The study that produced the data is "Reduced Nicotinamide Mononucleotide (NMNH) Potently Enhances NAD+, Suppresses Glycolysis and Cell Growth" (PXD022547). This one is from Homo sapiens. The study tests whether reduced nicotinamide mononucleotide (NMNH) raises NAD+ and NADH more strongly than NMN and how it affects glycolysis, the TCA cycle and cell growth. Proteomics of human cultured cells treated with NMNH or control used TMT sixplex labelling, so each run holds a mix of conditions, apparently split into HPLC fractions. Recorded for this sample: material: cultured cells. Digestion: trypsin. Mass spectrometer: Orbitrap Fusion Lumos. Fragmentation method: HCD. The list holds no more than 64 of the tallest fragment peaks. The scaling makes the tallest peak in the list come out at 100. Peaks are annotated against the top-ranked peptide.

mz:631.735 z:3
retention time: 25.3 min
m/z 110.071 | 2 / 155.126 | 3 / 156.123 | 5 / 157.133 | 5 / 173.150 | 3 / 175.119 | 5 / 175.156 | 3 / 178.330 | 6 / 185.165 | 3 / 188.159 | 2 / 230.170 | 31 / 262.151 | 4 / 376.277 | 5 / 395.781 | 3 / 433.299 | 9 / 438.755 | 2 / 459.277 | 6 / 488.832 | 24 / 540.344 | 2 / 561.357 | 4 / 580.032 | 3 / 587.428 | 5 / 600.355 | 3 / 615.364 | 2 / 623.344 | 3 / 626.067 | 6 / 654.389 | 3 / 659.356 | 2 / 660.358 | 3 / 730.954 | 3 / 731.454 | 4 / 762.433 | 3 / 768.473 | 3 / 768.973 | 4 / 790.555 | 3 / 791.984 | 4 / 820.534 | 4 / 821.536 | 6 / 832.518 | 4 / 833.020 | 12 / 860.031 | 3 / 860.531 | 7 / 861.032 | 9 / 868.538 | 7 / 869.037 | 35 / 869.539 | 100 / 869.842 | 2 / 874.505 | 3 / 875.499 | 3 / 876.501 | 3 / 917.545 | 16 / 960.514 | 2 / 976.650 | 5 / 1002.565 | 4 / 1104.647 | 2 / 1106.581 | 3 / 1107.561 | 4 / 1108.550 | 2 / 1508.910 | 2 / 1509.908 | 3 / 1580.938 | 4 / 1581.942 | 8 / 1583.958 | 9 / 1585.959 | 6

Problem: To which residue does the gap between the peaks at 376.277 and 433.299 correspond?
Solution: The spacing comes out at 57.022. That corresponds to glycine (G), residue mass 57.021.

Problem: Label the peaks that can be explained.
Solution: y1 376.28; y2 433.30; y3 790.56; y3++ 395.78; y5 976.65; y5++ 488.83; b1 587.43; b4 917.55; b4++ 459.28; b7++ 730.95; precursor-NH3+++ 626.07; whole tag 230.17; b7++ isotope 731.45

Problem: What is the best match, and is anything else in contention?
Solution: [TMT6plex]-K[TMT6plex]QSDSVK[TMT6plex]GK[TMT6plex]
How sure: 99%
Alternative assignments: n/a

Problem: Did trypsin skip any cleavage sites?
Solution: Missed cleavages: 2; C-terminal to K1 and K7.